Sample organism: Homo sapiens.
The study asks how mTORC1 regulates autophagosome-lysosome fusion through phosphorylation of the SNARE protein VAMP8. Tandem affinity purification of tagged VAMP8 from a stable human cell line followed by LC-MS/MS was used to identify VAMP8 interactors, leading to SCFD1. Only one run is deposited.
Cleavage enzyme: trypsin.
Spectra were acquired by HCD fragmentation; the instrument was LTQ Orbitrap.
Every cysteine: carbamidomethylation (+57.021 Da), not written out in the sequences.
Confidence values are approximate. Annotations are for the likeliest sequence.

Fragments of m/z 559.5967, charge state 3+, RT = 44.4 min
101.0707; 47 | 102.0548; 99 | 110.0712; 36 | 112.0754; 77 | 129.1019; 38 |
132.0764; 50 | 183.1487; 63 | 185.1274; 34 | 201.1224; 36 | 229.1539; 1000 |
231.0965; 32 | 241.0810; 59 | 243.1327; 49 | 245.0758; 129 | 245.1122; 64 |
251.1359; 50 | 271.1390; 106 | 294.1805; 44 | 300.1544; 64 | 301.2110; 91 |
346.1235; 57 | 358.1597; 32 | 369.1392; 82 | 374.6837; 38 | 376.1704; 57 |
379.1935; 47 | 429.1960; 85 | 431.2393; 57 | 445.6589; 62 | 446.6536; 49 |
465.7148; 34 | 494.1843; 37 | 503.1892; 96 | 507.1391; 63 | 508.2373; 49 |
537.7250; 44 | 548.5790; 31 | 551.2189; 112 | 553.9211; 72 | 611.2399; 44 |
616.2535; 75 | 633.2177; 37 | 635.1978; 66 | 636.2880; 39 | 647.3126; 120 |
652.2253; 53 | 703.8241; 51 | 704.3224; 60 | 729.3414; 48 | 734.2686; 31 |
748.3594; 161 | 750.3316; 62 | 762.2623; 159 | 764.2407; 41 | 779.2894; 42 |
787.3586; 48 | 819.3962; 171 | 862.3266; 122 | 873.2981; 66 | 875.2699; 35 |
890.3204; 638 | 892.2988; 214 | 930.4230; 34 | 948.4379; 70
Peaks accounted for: y7 (819.3962), y6 (748.3594), y5 (647.3126), b2 (271.1390), imm(E) (102.0548), b5 (616.2535), precursor-NH3³⁺ (553.9211), y8 (948.4379), y12²⁺ isotope (704.3224), y3 (431.2393), y12²⁺ (703.8241), b6 (729.3414), y2 (294.1805), y6²⁺ (374.6837), y1-H2O (129.1019), imm(H) (110.0712), y8-H2O²⁺ (465.7148), y8-H2O (930.4230)
What it could be:
- [+27.9949]-NKTEDLEATSEHFK	0.85
PTMs: formylation on the N-terminus
Chemical formula: C71H109N19O28
Error: -0.4 ppm
Backbone bonds with an ion: 8 of 13
Source protein: Vesicle-associated membrane protein 8 (VAMP8, Q9BV40)
Protein's organism: Homo sapiens
Measured neutral mass: 1675.768 Da
Order not fixed by the main ion series: N1-K2, T3-D5, S10-E11, F13-K14